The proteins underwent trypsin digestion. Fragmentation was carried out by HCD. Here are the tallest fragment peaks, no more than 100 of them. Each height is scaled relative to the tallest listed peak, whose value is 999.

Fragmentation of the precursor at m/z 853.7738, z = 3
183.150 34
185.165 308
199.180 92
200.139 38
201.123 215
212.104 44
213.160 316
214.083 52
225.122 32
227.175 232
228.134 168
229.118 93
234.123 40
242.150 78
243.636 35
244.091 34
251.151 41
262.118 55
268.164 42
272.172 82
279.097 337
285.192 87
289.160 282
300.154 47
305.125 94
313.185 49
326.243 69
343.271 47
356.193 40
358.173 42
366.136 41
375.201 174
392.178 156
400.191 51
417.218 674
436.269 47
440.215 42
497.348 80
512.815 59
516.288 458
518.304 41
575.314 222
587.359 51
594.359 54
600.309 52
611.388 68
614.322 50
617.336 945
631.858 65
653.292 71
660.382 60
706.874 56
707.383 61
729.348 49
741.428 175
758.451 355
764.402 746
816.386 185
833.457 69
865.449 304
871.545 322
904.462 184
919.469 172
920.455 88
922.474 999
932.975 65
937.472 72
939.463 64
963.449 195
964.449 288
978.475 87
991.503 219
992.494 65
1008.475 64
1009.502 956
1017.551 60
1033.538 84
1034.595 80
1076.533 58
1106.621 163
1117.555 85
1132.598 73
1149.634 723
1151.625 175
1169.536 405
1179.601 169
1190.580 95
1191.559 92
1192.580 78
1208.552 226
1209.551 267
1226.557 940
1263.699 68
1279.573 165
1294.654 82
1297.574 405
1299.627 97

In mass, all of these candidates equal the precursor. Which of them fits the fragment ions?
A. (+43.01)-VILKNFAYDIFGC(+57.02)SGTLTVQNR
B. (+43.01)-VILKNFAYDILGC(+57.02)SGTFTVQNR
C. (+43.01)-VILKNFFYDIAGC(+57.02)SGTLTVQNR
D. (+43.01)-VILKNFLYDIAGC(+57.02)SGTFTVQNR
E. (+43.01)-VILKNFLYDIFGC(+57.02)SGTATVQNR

D - (+43.01)-VILKNFLYDIAGC(+57.02)SGTFTVQNR.

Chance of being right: 0.95
Ion assignments: [(289.16, "y2"), (417.22, "y3"), (516.29, "y4"), (617.34, "y5"), (764.40, "y6"), (865.45, "y7"), (922.47, "y8"), (1009.50, "y9"), (1169.54, "y10"), (1226.56, "y11"), (1297.57, "y12"), (497.35, "b4"), (611.39, "b5"), (758.45, "b6"), (871.55, "b7"), (436.27, "b7++"), (1034.60, "b8"), (1149.63, "b9"), (575.31, "b9++"), (631.86, "b10++"), (400.19, "y3-NH3"), (600.31, "y5-NH3"), (904.46, "y8-H2O"), (991.50, "y9-H2O"), (992.49, "y9-NH3"), (1208.55, "y11-H2O"), (1279.57, "y12-H2O"), (594.36, "b5-NH3"), (741.43, "b6-NH3"), (1132.60, "b9-NH3"), (199.18, "internal IL-CO"), (200.14, "internal VQ-CO"), (201.12, "internal TV"), (227.18, "internal IL"), (228.13, "internal VQ"), (229.12, "internal DI"), (234.12, "internal NF-CO"), (242.15, "internal IAG"), (262.12, "internal NF"), (279.10, "internal YD"), (300.15, "internal DIA"), (375.20, "internal NFL"), (392.18, "internal LYD"), (1209.55, "y11-H2O isotope")]